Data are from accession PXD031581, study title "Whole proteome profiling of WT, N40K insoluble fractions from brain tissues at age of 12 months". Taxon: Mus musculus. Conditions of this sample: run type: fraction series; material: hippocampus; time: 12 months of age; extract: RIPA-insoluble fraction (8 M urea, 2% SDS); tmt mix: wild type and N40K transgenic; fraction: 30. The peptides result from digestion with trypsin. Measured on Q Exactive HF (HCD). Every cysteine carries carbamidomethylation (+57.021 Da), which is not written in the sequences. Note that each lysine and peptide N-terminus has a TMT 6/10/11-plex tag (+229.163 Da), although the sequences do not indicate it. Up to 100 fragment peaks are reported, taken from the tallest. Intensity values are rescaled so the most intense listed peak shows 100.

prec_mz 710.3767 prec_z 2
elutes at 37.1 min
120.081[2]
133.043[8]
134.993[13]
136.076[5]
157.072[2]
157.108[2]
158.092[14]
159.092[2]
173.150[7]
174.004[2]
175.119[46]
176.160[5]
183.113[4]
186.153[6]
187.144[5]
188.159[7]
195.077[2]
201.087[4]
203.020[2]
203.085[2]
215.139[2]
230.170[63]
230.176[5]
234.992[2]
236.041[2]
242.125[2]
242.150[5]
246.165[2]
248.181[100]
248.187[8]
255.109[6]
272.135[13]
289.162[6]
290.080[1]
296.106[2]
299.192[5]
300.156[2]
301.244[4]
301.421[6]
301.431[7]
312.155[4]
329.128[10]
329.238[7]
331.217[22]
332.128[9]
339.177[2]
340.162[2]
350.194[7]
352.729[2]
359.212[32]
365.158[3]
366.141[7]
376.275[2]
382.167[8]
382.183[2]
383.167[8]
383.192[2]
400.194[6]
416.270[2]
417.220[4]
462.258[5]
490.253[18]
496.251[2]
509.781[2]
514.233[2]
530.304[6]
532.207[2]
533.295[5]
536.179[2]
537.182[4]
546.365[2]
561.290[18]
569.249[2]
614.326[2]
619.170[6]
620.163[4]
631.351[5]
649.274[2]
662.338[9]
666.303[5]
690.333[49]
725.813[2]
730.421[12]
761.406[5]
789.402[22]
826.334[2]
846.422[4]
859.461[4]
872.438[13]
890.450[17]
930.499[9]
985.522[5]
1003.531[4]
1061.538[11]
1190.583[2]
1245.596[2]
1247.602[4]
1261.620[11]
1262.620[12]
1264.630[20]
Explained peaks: 175.119 -> y1 +R, 289.162 -> y2 +N, 417.220 -> y3 +Q, 530.304 -> y4 +L, 631.351 -> y5 +T, 730.421 -> y6 +V, 859.461 -> y7 +E, 930.499 -> y8 +A, 1061.538 -> y9 +M, 359.212 -> b1 +E, 490.253 -> b2 +M, 561.290 -> b3 +A, 690.333 -> b4 +E, 789.402 -> b5 +V, 890.450 -> b6 +T, 1003.531 -> b7 +L, 157.108 -> y1-H2O, 158.092 -> y1-NH3, 272.135 -> y2-NH3, 400.194 -> y3-NH3, 614.326 -> y5-NH3, 872.438 -> b6-H2O, 985.522 -> b7-H2O, 331.217 -> a1, 462.258 -> a2, 533.295 -> a3, 662.338 -> a4, 761.406 -> a5, 187.144 -> int. TL-CO, 201.087 -> int. AE, 203.085 -> int. MA, 215.139 -> int. TL, 242.150 -> int. LQ, 300.156 -> int. AEV, 332.128 -> int. MAE, 230.170 -> intact tag
Best match: EMAEVTLQNR
Estimated confidence: 99%
Could also be: nothing close
PTMs: only the fixed ones
Elemental formula: C56[13C]4H103N16[15N]O20S
Calculated monoisotopic mass: 1418.7391 Da
Explained intensity: 55%
Bonds covered: 9 of 9
Protein match: Dynein regulatory complex subunit 4 (Gas8, Q60779)
Observed mass: 1418.739 Da